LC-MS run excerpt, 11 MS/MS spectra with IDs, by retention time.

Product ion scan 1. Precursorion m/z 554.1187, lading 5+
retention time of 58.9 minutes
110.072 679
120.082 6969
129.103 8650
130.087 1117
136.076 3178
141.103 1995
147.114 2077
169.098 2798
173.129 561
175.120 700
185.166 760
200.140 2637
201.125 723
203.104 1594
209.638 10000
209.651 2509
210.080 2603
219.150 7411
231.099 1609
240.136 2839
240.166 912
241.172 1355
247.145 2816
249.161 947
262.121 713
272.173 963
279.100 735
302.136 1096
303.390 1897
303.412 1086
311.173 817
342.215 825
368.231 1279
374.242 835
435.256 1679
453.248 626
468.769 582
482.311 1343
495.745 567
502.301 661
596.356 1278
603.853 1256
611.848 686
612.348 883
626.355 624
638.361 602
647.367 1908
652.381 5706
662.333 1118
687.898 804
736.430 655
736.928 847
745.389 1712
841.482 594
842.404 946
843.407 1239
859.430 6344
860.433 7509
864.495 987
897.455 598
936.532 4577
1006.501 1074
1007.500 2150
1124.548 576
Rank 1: TEAKPVSKPAAAAAPAPAAKPKDNPLPR with an M+2 precursor, very strong, 99%
Modified residues: none; Chemical formula: C123H206N36O36; Theoretical neutral mass: 2763.5395 Da; Protein: MICOS complex subunit Mic60 (Mitofilin, P91928)
Peak labels: 175.12 -> y1, 203.10 -> a2, 231.10 -> b2, 240.14 -> internal-PAA, 272.17 -> y2, 302.14 -> b3, 311.17 -> internal-PAAA, 368.23 -> y3-NH3, 435.26 -> y12(3+), 453.25 -> internal-PAAAAA, 468.77 -> y8(2+), 482.31 -> y4, 596.36 -> y5, 603.85 -> y11(2+), 611.85 -> b13(2+), 612.35 -> b13(2+) isotope, 626.36 -> b6, 638.36 -> b14-H2O(2+), 647.37 -> b14(2+), 652.38 -> y12(2+), 687.90 -> y13(2+), 736.43 -> y14(2+), 736.93 -> y14(2+) isotope, 841.48 -> b8, 936.53 -> y8

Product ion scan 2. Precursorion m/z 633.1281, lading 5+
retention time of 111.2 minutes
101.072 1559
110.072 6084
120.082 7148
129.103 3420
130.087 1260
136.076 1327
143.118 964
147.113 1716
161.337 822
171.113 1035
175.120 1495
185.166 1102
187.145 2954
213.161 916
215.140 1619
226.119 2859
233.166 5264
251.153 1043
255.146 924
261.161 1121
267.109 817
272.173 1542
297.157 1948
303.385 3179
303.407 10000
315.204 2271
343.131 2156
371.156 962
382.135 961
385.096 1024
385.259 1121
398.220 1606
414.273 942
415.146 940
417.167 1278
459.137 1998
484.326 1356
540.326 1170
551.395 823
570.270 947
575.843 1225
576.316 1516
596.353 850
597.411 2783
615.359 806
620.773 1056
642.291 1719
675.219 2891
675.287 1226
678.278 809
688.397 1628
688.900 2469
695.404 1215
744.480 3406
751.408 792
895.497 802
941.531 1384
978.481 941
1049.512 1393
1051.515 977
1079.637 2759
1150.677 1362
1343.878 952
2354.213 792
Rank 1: FIHEDDKC[Carbamidomethyl]VAFHDVAPQAPTHFLVIPR with an M+2 precursor, strong, 90%
Modified residues: carbamidomethylation on C8; Chemical formula: C145H215N39O39S; Theoretical neutral mass: 3158.5760 Da; Protein: Histidine triad nucleotide binding protein 1, isoform A (HINT1, Q8STA5)
Peak labels: 101.07 -> Q immonium, 110.07 -> H immonium, 120.08 -> F immonium, 175.12 -> y1, 233.17 -> a2, 255.15 -> y2-NH3, 261.16 -> b2, 272.17 -> y2, 297.16 -> internal-APQ, 382.14 -> internal-HED, 385.26 -> y3, 398.22 -> b3, 484.33 -> y4, 540.33 -> y9(2+), 575.84 -> y10(2+), 597.41 -> y5, 642.29 -> b5, 688.40 -> y12(2+), 688.90 -> y12(2+) isotope, 744.48 -> y6, 1079.64 -> y9, 1150.68 -> y10

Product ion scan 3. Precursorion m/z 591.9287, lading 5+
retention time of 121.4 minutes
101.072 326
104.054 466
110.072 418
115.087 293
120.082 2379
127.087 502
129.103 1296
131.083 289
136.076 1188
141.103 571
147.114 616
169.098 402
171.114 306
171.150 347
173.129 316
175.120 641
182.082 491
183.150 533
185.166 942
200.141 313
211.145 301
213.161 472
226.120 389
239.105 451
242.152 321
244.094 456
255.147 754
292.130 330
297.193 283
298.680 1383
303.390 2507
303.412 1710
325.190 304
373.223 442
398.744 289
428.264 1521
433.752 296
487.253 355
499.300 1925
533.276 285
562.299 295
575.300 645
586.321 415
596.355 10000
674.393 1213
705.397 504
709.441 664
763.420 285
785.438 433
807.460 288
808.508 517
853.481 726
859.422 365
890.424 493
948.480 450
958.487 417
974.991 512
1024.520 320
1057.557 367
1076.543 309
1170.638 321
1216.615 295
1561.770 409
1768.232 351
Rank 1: SKTAGFIGADQLGDSLKGSDVVVIPAGVPR with an M+1 precursor, strong, 90%
Modified residues: none; Chemical formula: C130H216N36O42; Theoretical neutral mass: 2953.5873 Da; Protein: Malate dehydrogenase, mitochondrial (Mdh2, Q9VEB1)
Peak labels: 101.07 -> Q immonium, 120.08 -> F immonium, 141.10 -> internal-PA-CO, 169.10 -> internal-PA, 171.11 -> internal-IG, 175.12 -> y1, 183.15 -> internal-IP-CO, 185.17 -> internal-VI-CO, 211.15 -> internal-IP, 213.16 -> internal-VI, 226.12 -> internal-PAG, 242.15 -> internal-QL, 244.09 -> internal-DQ, 255.15 -> y2-NH3, 298.68 -> y6(2+), 325.19 -> internal-PAGV, 428.26 -> y4, 499.30 -> y5, 596.36 -> y6, 705.40 -> b7, 709.44 -> y7, 808.51 -> y8, 948.48 -> b10, 974.99 -> b20(2+), 1024.52 -> b21(2+), 1076.54 -> b11

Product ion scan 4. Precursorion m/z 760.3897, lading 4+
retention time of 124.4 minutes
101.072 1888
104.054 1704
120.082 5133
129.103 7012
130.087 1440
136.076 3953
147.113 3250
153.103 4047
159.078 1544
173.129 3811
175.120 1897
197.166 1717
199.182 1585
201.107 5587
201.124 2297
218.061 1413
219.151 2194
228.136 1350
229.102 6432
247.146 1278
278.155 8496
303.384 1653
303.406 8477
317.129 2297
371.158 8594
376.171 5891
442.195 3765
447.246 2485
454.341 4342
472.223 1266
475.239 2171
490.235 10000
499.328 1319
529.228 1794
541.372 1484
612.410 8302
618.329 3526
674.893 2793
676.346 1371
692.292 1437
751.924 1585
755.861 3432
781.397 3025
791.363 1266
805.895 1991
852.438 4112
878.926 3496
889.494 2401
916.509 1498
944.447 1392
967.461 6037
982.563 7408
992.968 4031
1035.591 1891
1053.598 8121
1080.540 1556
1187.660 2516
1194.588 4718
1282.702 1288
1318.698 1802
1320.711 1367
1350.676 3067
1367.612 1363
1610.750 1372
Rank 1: KVIISAPSADAPMFVC[Carbamidomethyl]GVNLDAYKPDMK with an M+1 precursor, very strong, 99%
Modified residues: carbamidomethylation on C16; Chemical formula: C135H217N33O40S3; Theoretical neutral mass: 3036.5123 Da; Protein: Glyceraldehyde-3-phosphate dehydrogenase 2 (Gapdh2, P07487)
Peak labels: 104.05 -> M immonium, 120.08 -> F immonium, 129.10 -> y1-H2O, 130.09 -> y1-NH3, 136.08 -> Y immonium, 147.11 -> y1, 159.08 -> internal-SA, 173.13 -> internal-IS-CO, 201.11 -> internal-PM-CO, 201.12 -> internal-IS, 218.06 -> internal-C[Carbamidomethyl]G, 219.15 -> internal-FV-CO, 228.14 -> internal-NL, 229.10 -> internal-PM, 247.15 -> internal-FV, 278.16 -> y2, 317.13 -> internal-VC[Carbamidomethyl]G, 371.16 -> internal-PSAD, 376.17 -> internal-PMF, 442.20 -> internal-PSADA, 454.34 -> b4, 472.22 -> y4-H2O, 475.24 -> internal-PMFV, 490.24 -> y4, 541.37 -> b5, 612.41 -> b6, 618.33 -> y5, 692.29 -> internal-PMFVC[Carbamidomethyl]G, 755.86 -> y13(2+), 781.40 -> y6, 852.44 -> y7, 878.93 -> y15(2+), 944.45 -> y16(2+), 967.46 -> y8, 982.56 -> b10, 992.97 -> y17(2+), 1035.59 -> b11-H2O, 1053.60 -> b11, 1080.54 -> y9, 1194.59 -> y10, 1350.68 -> y12

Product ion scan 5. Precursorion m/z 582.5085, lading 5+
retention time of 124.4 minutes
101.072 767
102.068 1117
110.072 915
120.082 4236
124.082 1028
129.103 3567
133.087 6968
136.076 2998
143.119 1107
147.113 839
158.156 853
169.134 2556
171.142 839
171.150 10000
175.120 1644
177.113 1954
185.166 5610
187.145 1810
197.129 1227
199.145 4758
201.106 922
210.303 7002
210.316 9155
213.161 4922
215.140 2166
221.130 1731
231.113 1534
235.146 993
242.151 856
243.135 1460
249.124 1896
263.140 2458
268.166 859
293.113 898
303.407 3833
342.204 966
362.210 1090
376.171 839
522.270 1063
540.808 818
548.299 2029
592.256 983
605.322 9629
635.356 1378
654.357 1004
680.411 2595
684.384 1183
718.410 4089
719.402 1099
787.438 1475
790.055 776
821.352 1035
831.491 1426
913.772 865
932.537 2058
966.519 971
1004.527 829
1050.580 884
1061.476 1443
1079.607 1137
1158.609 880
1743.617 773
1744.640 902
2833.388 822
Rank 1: VVVLEPEDKHYYQPMFTLIGGGMKR with an M+1 precursor, strong, 90%
Modified residues: none; Chemical formula: C133H207N33O36S2; Theoretical neutral mass: 2906.4823 Da; Protein: Sulfide:quinone oxidoreductase, mitochondrial (Sqor, Q9VZF6)
Peak labels: 101.07 -> Q immonium, 110.07 -> H immonium, 120.08 -> F immonium, 136.08 -> Y immonium, 171.15 -> a2, 175.12 -> y1, 199.15 -> b2, 342.20 -> internal-VLE, 362.21 -> internal-FTL, 376.17 -> internal-PMF, 548.30 -> y5, 592.26 -> internal-HYYQ, 605.32 -> y6, 654.36 -> y12(2+), 718.41 -> y7, 790.06 -> y20(3+), 831.49 -> y8, 932.54 -> y9, 1079.61 -> y10

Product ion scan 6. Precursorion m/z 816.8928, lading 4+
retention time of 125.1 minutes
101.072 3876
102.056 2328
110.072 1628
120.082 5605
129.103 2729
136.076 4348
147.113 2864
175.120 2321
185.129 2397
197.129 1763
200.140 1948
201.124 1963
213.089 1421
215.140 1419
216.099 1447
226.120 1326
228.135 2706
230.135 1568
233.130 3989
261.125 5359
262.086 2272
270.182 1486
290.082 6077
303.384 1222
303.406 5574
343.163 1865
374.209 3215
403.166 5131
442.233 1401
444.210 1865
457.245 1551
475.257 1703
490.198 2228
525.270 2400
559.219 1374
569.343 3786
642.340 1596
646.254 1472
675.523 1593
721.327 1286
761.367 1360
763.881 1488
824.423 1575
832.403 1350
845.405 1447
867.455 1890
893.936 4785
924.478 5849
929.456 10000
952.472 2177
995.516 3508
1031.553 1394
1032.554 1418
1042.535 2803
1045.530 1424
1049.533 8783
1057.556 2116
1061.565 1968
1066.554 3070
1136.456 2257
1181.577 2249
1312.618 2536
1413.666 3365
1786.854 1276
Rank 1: C[Carbamidomethyl]ELSSSQQTDINLPYLTMDAAGPQHMNLK with an M+2 precursor, very strong, 98%
Modified residues: carbamidomethylation on C1; Chemical formula: C137H220N38O48S3; Theoretical neutral mass: 3261.5104 Da; Protein: Heat shock 70 kDa protein cognate 5 (Hsc70-5, P29845)
Peak labels: 101.07 -> Q immonium, 102.06 -> E immonium, 110.07 -> H immonium, 129.10 -> y1-H2O, 136.08 -> Y immonium, 147.11 -> y1, 197.13 -> internal-LT-H2O, 200.14 -> internal-IN-CO, 201.12 -> internal-LS, 215.14 -> internal-LT, 216.10 -> internal-SQ, 226.12 -> internal-PQ, 228.14 -> internal-IN, 233.13 -> internal-PY-CO, 261.13 -> internal-PY, 262.09 -> a2, 290.08 -> b2, 343.16 -> internal-DIN, 374.21 -> internal-LPY, 403.17 -> b3, 444.21 -> internal-TDIN, 475.26 -> internal-PYLT, 490.20 -> b4, 525.27 -> y10-NH3(2+), 559.22 -> b5-H2O, 642.34 -> y5, 646.25 -> b6-H2O, 721.33 -> internal-PYLTMD, 763.88 -> y14(2+), 845.41 -> y15(2+), 867.46 -> y7, 893.94 -> y16(2+), 924.48 -> y8, 995.52 -> y9, 1049.53 -> y10-NH3, 1066.55 -> y10, 1136.46 -> b10, 1181.58 -> y11, 1312.62 -> y12, 1413.67 -> y13, 1786.85 -> y16

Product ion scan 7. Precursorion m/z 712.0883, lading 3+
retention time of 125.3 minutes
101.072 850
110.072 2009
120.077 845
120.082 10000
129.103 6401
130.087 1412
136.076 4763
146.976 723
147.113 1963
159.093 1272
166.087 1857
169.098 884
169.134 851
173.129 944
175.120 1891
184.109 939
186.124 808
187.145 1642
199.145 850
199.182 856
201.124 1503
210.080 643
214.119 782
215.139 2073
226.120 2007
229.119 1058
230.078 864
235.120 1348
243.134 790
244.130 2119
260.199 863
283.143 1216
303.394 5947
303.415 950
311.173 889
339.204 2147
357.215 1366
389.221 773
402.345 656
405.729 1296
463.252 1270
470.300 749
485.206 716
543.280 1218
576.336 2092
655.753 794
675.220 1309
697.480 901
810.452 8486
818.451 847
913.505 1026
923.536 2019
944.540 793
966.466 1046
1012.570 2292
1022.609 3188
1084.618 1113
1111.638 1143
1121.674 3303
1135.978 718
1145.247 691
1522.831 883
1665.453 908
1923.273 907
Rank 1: DKLLTLDNVVVLPHIGSATK with an M+1 precursor, very strong, 99%
Modified residues: none; Chemical formula: C96H165N25O29; Theoretical neutral mass: 2132.2205 Da
Peak labels: 110.07 -> H immonium, 129.10 -> y1-H2O, 130.09 -> y1-NH3, 147.11 -> y1, 226.12 -> b2-H2O, 244.13 -> b2, 339.20 -> b3-H2O, 357.22 -> b3, 405.73 -> y8(2+), 463.25 -> y5, 470.30 -> b4, 576.34 -> y6, 810.45 -> y8, 913.51 -> b8, 923.54 -> y9, 1012.57 -> b9, 1022.61 -> y10, 1111.64 -> b10, 1121.67 -> y11

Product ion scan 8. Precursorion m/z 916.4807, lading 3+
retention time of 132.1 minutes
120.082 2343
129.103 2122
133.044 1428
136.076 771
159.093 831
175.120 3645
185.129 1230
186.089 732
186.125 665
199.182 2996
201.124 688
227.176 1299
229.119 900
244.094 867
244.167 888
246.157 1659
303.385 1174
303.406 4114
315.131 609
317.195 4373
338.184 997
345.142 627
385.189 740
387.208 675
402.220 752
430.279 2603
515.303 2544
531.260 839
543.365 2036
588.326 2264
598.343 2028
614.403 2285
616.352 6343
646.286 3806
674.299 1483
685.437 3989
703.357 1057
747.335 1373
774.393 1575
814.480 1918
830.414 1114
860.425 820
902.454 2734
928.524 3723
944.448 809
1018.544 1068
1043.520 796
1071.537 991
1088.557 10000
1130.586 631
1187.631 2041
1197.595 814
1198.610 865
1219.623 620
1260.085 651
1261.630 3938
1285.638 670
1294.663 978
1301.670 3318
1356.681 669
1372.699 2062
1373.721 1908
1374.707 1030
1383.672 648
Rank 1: KMAALTPGFTGADIANVC[Carbamidomethyl]NEAALIAAR with an M+1 precursor, very strong, 99%
Modified residues: carbamidomethylation on C18; Chemical formula: C118H196N34O37S2; Theoretical neutral mass: 2745.3942 Da; Protein: AFG3 like matrix AAA peptidase subunit 2, isoform A (Afg3l2, Q8T4G5)
Peak labels: 120.08 -> F immonium, 133.04 -> C(cam) immonium, 175.12 -> y1, 185.13 -> internal-AL, 186.09 -> internal-AN, 199.18 -> internal-LI-CO, 201.12 -> internal-DI-CO, 227.18 -> internal-LI, 229.12 -> internal-DI, 244.09 -> internal-NE, 246.16 -> y2, 315.13 -> internal-NEA, 317.20 -> y3, 345.14 -> internal-TGAD, 385.19 -> b4-NH3, 387.21 -> internal-MAAL, 402.22 -> b4, 430.28 -> y4, 515.30 -> b5, 531.26 -> internal-PGFTGA, 543.37 -> y5, 598.34 -> b6-H2O, 614.40 -> y6, 616.35 -> b6, 685.44 -> y7, 814.48 -> y8, 928.52 -> y9, 1018.54 -> b10, 1071.54 -> y10-NH3, 1088.56 -> y10, 1187.63 -> y11, 1261.63 -> b13, 1301.67 -> y12, 1372.70 -> y13, 1374.71 -> b14

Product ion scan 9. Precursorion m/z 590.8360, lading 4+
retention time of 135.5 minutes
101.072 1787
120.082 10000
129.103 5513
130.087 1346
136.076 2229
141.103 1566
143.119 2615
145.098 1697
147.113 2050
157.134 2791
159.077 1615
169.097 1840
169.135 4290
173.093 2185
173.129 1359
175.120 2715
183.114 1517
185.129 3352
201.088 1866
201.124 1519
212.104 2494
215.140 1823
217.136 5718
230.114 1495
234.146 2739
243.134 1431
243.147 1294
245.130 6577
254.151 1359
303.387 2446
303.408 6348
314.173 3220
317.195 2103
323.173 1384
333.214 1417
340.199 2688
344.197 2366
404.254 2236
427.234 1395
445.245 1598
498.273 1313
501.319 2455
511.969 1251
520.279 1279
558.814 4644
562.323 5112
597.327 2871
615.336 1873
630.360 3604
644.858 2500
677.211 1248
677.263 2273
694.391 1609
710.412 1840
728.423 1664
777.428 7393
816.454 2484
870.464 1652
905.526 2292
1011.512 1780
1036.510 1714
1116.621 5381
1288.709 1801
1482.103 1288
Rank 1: IAELTSLPFVTAPNKFEALAAR with an M+1 precursor, very strong, 99%
Modified residues: none; Chemical formula: C109H175N27O31; Theoretical neutral mass: 2358.2947 Da; Protein: fumarate hydratase (Fum1, Q8SXM1)
Peak labels: 120.08 -> F immonium, 157.13 -> a2, 175.12 -> y1, 185.13 -> b2, 314.17 -> b3, 317.20 -> y3, 340.20 -> internal-PNK, 344.20 -> internal-PFV, 445.25 -> internal-SLPF, 501.32 -> y5, 558.81 -> y10(2+), 597.33 -> b6-H2O, 615.34 -> b6, 630.36 -> y6, 644.86 -> y12(2+), 694.39 -> y13(2+), 710.41 -> b7-H2O, 728.42 -> b7, 777.43 -> y7, 816.45 -> y15(2+), 905.53 -> y8, 1116.62 -> y10, 1288.71 -> y12

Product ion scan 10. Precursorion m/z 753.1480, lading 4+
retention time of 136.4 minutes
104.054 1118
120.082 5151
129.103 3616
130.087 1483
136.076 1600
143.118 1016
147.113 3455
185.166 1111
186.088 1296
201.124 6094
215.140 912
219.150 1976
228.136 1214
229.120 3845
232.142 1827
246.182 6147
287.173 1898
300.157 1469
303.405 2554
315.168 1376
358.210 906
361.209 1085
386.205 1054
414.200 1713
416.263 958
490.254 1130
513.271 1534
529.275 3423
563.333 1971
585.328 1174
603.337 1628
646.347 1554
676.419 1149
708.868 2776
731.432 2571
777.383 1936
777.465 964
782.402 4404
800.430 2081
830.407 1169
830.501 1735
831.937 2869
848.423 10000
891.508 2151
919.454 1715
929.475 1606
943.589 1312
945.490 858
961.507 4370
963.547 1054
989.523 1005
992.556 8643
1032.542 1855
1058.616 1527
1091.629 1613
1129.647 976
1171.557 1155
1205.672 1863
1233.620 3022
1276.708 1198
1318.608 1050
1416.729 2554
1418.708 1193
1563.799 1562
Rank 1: KSTLTDMAIASGGIVFGDDADLVKLEDVK with an M+1 precursor, very strong, 99%
Modified residues: none; Chemical formula: C131H218N32O46S; Theoretical neutral mass: 3007.5424 Da; Protein: Heat shock protein 60A (Hsp60A, O02649)
Peak labels: 104.05 -> M immonium, 120.08 -> F immonium, 129.10 -> y1-H2O, 130.09 -> y1-NH3, 147.11 -> y1, 201.12 -> internal-DL-CO, 215.14 -> internal-TL, 228.14 -> internal-GGI, 229.12 -> internal-DL, 246.18 -> y2, 300.16 -> b3-NH3, 315.17 -> internal-SGGI, 361.21 -> y3, 490.25 -> y4, 585.33 -> y5-H2O, 603.34 -> y5, 646.35 -> b6, 708.87 -> y13(2+), 731.43 -> y6, 777.38 -> b7, 782.40 -> y14(2+), 830.41 -> b8-H2O, 830.50 -> y7, 831.94 -> y15(2+), 848.42 -> b8, 943.59 -> y8, 961.51 -> b9, 1032.54 -> b10, 1058.62 -> y9, 1129.65 -> y10, 1233.62 -> b13, 1416.73 -> y13, 1563.80 -> y14

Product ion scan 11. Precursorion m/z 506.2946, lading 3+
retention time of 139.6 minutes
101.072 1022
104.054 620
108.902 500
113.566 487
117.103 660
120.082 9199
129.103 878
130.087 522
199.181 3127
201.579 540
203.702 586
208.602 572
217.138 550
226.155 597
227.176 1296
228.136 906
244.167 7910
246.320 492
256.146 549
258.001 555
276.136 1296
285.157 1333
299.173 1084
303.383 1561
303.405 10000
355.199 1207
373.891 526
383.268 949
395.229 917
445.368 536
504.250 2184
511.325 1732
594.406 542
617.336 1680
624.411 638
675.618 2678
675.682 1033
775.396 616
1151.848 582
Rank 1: LIVQGLFQIMEPK with an M+1 precursor, very strong, 99%
Modified residues: none; Chemical formula: C71H118N16O18S; Theoretical neutral mass: 1514.8531 Da; Protein: V-type proton ATPase subunit E (Vha26, P54611)
Peak labels: 101.07 -> Q immonium, 104.05 -> M immonium, 120.08 -> F immonium, 129.10 -> y1-H2O, 130.09 -> y1-NH3, 199.18 -> a2, 226.16 -> y2-H2O, 227.18 -> b2, 228.14 -> internal-VQ, 244.17 -> y2, 276.14 -> internal-FQ, 285.16 -> internal-VQG, 299.17 -> internal-QGL, 355.20 -> y3-H2O, 504.25 -> y4, 511.33 -> b5, 617.34 -> y5, 624.41 -> b6

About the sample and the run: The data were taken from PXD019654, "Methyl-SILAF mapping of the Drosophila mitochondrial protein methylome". Source species: Drosophila melanogaster. The study maps mitochondrial protein methylation in Drosophila larvae using stable isotope labelling of amino acids in flies (methyl-SILAF) on holidic food. These runs appear to test whether folate species contribute methyl groups to proteins: larvae were fed heavy-labelled serine and total lysates were compared with a background run. Enzyme: trypsin. Fragment ions were generated by HCD.